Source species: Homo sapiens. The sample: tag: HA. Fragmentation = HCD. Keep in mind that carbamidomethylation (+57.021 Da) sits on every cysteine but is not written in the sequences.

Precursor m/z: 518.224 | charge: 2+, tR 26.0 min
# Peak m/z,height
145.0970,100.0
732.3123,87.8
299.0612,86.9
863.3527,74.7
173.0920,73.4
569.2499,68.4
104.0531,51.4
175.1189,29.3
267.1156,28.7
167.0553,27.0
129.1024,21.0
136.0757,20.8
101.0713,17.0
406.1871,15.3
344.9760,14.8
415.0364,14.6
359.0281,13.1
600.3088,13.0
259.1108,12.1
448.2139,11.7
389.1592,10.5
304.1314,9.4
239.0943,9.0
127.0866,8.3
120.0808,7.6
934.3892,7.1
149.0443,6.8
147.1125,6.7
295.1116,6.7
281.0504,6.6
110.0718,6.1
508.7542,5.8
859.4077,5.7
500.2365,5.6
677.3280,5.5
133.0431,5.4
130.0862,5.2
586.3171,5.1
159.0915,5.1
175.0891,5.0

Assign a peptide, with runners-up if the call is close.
{"TAMYYCAR": 0.99}

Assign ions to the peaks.
175.12: y1, 406.19: y3, 569.25: y4, 732.31: y5, 863.35: y6, 934.39: y7, 173.09: b2, 304.13: b3, 389.16: y3-NH3, 145.10: a2, 267.12: internal-MY-CO, 295.11: internal-MY, 104.05: immonium M, 133.04: immonium C(cam), 136.08: immonium Y